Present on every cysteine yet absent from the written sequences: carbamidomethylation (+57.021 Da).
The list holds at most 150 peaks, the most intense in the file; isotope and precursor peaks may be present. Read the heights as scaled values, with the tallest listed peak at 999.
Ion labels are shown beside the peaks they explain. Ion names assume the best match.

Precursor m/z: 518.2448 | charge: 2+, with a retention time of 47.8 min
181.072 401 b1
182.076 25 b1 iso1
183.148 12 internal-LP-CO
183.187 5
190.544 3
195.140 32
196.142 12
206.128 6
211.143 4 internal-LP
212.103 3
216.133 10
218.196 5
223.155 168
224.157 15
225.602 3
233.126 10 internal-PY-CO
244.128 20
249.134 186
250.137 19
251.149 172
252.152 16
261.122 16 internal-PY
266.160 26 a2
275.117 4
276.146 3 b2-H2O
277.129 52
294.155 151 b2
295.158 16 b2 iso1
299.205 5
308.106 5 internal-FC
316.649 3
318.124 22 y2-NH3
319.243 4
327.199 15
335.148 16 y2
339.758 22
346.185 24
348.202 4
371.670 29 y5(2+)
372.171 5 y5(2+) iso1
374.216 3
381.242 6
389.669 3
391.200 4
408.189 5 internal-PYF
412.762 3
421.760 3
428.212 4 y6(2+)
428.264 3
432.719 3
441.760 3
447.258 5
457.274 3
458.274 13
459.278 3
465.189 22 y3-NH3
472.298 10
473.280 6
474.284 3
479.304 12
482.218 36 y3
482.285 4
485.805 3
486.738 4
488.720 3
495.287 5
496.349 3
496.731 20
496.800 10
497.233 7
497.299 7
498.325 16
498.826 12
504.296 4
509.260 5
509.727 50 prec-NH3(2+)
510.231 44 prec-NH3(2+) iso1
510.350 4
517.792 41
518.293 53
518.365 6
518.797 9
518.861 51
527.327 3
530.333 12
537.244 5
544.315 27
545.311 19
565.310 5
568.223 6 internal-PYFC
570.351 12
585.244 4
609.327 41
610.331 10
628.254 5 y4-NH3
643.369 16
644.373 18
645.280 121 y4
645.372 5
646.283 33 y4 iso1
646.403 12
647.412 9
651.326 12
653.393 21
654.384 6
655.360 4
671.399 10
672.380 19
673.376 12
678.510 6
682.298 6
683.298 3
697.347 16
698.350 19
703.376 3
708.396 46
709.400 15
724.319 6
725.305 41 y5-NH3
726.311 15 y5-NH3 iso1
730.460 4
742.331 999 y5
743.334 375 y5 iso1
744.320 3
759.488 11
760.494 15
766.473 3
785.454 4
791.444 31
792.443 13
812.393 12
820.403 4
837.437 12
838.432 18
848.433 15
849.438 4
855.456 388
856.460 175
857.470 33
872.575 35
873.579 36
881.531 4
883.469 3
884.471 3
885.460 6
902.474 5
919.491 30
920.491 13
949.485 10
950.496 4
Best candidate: (carb)-HLPYFCR
Probability: 0.99
Formula: C47H66N14O11S
Matched intensity: 50%
Precursor neutral mass: 1034.475 Da
Order not shown by the fragments: C6-R7

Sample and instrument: Origin (species): Homo sapiens. Sample details: strain: BT-474; material: cultured breast cancer cells; extract: full proteome, hydrophilic strong anion exchange fractionation; fraction: 3. Protein digestion was performed with trypsin. Frag. method: HCD.